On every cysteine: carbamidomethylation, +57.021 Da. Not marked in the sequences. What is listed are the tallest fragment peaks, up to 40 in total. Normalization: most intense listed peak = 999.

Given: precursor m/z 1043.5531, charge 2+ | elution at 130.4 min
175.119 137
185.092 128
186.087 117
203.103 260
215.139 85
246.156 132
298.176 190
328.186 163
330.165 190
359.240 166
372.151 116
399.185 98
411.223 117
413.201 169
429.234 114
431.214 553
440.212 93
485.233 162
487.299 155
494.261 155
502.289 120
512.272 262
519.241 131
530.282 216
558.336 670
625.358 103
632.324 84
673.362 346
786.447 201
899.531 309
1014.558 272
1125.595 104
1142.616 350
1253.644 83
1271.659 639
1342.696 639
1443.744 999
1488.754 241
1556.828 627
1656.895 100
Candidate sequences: {"TTLDVLTAEQDLLDAQLAR": "high"}
Calculated mass: 2085.0954 Da
Mass error: -1.8 ppm
Matched intensity: 86%
Protein: Type I secretion outer membrane protein, TolC family (SPO1240, Q5LU19)
Position in protein: 388-406
Taxon: Ruegeria pomeroyi
What each peak is: 175.119 = y1, 246.156 = y2, 359.240 = y3, 487.299 = y4, 558.336 = y5, 673.362 = y6, 786.447 = y7, 899.531 = y8, 1014.558 = y9, 1142.616 = y10, 1271.659 = y11, 1342.696 = y12, 1443.744 = y13, 1556.828 = y14, 203.103 = b2, 431.214 = b4, 530.282 = b5, 1125.595 = y10-17, 1253.644 = y11-18, 185.092 = b2-18, 298.176 = b3-18, 413.201 = b4-18, 512.272 = b5-18, 625.358 = b6-18, 502.289 = a5, 215.139 = int. TL, 328.186 = int. LDV, 330.165 = int. TLD, 429.234 = int. TLDV
Apparently also in the isolation window: ANADLIGTIQESLQIADEGK, charge 2, m/z 1043.54; its peaks: 186.087 = b2, 372.151 = b4, 485.233 = b5, 519.241 = y5, 632.324 = y6, 1488.754 = y14

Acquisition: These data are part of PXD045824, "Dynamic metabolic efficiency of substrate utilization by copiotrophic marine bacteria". The study covers Alteromonas macleodii and Ruegeria pomeroyi DSS-3. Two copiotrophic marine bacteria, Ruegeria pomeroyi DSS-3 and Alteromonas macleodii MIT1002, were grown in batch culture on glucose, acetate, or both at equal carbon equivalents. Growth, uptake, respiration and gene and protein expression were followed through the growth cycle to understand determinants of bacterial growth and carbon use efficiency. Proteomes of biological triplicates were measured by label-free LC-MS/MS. Conditions of this sample: strain: DSS-3; material: cells; medium: acetate. The digest was prepared with trypsin. Instrument used: Orbitrap Fusion.